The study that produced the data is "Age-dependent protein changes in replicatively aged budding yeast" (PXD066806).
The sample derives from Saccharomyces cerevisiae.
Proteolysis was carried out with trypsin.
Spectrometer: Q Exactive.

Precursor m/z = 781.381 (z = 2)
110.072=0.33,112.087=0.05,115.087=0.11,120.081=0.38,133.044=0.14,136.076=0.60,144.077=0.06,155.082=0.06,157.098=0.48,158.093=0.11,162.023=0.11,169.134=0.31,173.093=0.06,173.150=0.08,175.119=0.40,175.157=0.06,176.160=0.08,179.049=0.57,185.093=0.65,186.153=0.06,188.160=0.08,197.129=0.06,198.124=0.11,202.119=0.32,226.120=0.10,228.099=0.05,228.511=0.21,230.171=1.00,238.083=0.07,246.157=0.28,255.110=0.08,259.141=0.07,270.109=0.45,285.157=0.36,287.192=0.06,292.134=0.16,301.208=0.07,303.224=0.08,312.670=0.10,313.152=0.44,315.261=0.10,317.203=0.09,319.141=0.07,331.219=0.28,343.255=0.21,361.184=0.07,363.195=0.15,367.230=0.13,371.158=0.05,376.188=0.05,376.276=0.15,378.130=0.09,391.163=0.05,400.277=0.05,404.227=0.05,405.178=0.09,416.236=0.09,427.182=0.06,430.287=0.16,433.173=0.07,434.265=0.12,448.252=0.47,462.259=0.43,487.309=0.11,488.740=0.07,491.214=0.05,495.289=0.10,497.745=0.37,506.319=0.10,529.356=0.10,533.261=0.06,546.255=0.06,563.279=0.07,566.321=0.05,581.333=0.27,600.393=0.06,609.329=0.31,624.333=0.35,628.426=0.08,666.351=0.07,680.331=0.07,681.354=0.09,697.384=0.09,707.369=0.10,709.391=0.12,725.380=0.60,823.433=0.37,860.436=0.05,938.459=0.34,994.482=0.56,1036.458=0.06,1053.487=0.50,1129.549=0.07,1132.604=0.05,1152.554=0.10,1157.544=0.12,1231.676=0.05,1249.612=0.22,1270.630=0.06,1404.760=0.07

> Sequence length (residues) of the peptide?
Residue count: 11.

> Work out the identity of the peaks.
179.049 → y1 +C(+57.02)
292.134 → y2 +L
367.230 → b1 +(+229.16)-H
495.289 → b2 +Q
624.333 → b3 +E
725.380 → b4 +T
994.482 → b7 +PGD
497.745 → b7²⁺
1157.544 → b8 +Y
1270.630 → b9 +L
707.369 → b4-H2O
488.740 → b7-H2O²⁺
697.384 → a4
1129.549 → a8
270.109 → PGD internal
371.158 → TPGD internal
433.173 → PGDY internal
546.255 → PGDYL internal
110.072 → imm(H)
133.044 → imm(C(cam))
136.076 → imm(Y)
230.171 → whole tag

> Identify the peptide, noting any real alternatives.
{"(+229.16)-HQETPGDYLLC(+57.02)": "99%"}

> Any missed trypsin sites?
Missed cleavages: none.

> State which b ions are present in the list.
b1, b2, b3, b4, b7, b8 and b9.

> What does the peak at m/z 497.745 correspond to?
Identity of m/z 497.745: b7²⁺ - the first 7 residues (HQETPGD), charge 2+.